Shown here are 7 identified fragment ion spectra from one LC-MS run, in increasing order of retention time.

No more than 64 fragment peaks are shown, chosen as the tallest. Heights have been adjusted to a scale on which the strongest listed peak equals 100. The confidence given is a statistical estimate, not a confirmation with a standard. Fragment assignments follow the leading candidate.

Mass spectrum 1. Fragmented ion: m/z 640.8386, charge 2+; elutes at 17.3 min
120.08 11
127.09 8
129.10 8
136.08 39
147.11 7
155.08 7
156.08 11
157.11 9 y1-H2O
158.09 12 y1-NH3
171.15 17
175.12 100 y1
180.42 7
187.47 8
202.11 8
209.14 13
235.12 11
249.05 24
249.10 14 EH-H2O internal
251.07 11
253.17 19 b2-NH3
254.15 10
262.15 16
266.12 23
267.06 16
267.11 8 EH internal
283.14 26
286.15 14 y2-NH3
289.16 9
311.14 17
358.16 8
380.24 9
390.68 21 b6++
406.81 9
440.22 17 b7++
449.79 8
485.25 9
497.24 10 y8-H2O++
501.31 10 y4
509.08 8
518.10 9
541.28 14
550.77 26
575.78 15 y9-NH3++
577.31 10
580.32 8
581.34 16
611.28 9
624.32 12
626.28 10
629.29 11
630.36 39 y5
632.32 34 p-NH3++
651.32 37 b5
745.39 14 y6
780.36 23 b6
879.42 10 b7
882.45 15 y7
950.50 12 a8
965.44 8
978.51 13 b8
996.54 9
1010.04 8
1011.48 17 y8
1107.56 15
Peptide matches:
1) IREHDEVVQR, probability 99%
Calculated monoisotopic mass: 1279.6633 Da; Matched intensity: 47%; Observed mass: 1279.663 Da

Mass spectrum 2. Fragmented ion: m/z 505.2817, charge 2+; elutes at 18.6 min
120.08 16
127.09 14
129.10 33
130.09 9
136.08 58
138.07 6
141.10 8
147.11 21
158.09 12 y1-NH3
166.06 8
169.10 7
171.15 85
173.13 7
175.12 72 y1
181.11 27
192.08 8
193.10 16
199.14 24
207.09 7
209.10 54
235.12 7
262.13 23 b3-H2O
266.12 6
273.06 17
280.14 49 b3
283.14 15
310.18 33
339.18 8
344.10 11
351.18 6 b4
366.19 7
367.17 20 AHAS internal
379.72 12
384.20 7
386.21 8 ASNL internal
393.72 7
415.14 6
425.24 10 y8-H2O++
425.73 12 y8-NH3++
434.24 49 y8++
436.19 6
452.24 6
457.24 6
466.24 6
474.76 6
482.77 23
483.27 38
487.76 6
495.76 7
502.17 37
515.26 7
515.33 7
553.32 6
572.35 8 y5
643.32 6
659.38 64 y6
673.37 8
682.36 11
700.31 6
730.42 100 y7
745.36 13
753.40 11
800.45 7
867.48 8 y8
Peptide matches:
1) AAHASNLAVR, probability 99%
Calculated monoisotopic mass: 1008.5465 Da; Matched intensity: 36%; Observed mass: 1008.549 Da

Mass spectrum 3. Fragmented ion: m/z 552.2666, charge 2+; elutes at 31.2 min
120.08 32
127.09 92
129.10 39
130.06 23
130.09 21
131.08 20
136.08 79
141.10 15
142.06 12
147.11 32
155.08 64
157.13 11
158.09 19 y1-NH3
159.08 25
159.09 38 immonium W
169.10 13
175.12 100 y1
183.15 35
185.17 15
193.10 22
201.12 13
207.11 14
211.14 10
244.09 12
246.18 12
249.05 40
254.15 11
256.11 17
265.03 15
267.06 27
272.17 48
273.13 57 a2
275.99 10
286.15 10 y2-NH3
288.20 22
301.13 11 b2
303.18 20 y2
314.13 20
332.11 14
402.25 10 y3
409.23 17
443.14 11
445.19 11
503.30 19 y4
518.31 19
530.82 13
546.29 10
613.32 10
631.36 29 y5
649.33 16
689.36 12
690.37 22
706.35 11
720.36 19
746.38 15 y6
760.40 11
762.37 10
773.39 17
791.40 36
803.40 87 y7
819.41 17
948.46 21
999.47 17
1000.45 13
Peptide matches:
1) NWGDQTVQR, probability 99%
Calculated monoisotopic mass: 1102.5156 Da; Matched intensity: 26%; Observed mass: 1102.519 Da

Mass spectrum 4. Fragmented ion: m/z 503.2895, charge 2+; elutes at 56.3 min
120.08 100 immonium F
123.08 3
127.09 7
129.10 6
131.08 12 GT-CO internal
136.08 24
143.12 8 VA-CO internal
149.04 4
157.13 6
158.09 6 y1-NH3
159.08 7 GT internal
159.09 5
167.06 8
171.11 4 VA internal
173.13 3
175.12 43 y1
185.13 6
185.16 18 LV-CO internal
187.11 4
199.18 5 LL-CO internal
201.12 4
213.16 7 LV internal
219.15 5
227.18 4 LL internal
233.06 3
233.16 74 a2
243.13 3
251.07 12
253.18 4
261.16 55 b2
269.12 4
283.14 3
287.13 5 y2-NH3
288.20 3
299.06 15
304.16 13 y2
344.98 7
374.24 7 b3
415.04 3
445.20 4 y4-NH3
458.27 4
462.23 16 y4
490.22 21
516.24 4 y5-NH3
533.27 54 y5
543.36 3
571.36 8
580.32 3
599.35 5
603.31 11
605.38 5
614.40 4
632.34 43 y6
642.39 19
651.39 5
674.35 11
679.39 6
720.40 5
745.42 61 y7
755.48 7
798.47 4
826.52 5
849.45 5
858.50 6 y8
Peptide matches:
1) FLLVAGTER, probability 99%
Calculated monoisotopic mass: 1004.5655 Da; Matched intensity: 67%; Observed mass: 1004.564 Da

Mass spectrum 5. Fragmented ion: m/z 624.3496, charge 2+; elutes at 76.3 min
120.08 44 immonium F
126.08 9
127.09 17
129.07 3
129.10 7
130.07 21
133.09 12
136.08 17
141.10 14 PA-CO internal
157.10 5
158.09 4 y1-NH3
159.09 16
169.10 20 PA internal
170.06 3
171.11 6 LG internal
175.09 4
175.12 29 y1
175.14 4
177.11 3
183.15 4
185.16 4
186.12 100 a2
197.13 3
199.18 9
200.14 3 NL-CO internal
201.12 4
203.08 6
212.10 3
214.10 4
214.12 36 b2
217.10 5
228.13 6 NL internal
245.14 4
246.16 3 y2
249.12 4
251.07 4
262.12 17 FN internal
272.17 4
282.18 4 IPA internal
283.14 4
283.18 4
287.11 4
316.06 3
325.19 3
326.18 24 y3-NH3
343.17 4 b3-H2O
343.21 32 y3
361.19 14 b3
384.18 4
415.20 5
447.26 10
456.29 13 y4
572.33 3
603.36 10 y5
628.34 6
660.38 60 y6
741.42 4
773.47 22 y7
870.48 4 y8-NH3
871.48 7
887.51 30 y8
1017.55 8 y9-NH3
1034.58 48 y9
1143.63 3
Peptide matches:
1) NVFNLGFIPAR, probability 99%
Calculated monoisotopic mass: 1246.6822 Da; Matched intensity: 70%; Observed mass: 1246.685 Da

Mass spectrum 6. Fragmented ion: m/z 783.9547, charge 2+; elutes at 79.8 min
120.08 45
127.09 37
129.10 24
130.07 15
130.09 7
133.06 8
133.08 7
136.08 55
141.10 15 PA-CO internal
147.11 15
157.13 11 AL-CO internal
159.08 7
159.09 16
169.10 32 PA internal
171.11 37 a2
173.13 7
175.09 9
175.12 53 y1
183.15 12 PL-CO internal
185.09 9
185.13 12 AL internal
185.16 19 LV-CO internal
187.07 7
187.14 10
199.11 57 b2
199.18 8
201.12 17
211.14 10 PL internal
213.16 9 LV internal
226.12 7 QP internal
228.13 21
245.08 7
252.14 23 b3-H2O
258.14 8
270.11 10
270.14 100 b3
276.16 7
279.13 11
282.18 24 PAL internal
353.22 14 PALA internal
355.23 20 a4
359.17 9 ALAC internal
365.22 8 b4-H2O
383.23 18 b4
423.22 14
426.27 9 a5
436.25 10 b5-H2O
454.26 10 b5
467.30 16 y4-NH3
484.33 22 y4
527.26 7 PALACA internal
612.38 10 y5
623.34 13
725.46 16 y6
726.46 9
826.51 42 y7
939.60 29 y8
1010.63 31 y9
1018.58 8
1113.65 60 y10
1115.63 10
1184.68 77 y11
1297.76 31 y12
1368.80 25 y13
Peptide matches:
1) TPALACAITLQPLVR, probability 90%
Observed mass: 1565.895 Da

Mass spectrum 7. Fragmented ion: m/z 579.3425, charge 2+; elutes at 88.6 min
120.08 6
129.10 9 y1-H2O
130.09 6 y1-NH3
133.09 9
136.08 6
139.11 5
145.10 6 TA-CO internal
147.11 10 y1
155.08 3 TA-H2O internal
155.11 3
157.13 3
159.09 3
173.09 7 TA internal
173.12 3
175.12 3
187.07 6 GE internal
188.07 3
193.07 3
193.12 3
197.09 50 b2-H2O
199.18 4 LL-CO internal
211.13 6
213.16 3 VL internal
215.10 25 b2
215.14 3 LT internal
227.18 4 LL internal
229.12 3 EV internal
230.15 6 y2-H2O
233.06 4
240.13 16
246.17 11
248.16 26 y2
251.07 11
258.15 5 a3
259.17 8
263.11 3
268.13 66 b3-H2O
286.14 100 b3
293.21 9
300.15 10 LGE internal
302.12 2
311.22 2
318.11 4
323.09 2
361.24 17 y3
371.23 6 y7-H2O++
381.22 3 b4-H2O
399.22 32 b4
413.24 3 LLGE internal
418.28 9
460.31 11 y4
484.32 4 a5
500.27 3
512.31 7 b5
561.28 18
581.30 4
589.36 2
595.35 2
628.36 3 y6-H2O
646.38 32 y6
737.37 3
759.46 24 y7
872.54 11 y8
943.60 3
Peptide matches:
1) [Acetyl]-ATALLGEVLTK, probability 99%
Calculated monoisotopic mass: 1156.6703 Da; Matched intensity: 75%; Observed mass: 1156.670 Da

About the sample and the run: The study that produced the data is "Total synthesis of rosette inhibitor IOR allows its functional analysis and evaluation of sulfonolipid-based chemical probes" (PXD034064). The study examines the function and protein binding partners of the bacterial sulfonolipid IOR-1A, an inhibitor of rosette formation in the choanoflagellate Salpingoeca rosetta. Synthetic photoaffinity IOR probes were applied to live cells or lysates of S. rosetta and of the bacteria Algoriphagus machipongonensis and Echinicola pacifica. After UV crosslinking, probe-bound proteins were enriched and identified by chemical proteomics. Digestion of the proteins employed trypsin.